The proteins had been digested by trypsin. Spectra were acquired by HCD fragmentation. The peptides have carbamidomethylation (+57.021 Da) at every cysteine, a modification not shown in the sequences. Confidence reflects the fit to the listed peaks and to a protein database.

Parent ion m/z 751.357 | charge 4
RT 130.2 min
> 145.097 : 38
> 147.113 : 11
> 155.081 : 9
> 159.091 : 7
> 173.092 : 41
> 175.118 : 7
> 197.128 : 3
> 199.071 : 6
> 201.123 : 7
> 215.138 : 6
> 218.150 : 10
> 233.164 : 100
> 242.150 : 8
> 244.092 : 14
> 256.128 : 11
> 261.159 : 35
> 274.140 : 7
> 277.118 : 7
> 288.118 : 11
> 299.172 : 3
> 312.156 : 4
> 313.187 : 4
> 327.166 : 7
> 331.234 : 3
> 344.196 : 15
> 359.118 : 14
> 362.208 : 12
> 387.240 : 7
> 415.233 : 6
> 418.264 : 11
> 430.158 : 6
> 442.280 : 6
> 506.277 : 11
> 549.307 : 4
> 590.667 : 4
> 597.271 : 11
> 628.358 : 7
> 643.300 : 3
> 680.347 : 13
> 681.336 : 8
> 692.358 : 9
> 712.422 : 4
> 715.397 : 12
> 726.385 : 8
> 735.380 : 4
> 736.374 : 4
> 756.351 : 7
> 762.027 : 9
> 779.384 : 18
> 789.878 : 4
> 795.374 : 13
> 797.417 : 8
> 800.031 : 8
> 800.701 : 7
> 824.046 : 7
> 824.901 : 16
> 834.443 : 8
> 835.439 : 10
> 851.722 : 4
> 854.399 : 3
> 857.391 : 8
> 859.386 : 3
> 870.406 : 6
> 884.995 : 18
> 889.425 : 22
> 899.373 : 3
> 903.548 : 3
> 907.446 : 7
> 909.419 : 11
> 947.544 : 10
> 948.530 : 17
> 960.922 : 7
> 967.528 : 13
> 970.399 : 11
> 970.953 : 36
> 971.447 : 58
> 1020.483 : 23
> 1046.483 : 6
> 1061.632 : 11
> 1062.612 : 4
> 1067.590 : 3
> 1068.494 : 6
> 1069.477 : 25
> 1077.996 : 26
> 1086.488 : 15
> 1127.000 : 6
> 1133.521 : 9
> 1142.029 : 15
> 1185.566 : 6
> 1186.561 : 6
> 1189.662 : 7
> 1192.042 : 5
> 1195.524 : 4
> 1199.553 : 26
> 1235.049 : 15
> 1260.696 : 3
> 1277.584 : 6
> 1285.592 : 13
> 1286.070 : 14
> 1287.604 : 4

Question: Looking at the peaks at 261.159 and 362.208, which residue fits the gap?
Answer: The match is threonine (T): gap 101.049, residue mass 101.048.

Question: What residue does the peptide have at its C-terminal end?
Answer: K = lysine.

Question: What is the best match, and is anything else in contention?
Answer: FLTATADQDVYEALRDFGGHDMMSLAK (0.99)

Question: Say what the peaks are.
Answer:
145.097,TA-28 internal
147.113,y1
155.081,TA-18 internal
173.092,TA internal
197.128,LT-18 internal
201.123,y2-17
215.138,LT internal
218.150,y2
233.164,a2
244.092,DQ internal
256.128,TAT-18 internal
261.159,b2
274.140,TAT internal
288.118,TAD internal
331.234,y3
344.196,b3-18
359.118,DQD internal
362.208,b3
415.233,b4-18
418.264,y4
430.158,ADQD internal
549.307,y5
597.271,y11^2
680.347,y6
795.374,y7
800.031,y21^3
824.901,y15^2
857.391,y23^3
889.425,y16^2
970.953,y17^2
971.447,y9-18
1020.483,y18^2
1046.483,y10
1069.477,y19-17^2
1077.996,y19^2
1133.521,y20-17^2
1142.029,y20^2
1199.553,y21^2
1235.049,y22^2
1285.592,y23^2
Looks chimeric with: AGIAQILVNEGFIR [z=2] - y1 175.118, b3 242.150, b4 313.187, y6 735.380, y7 834.443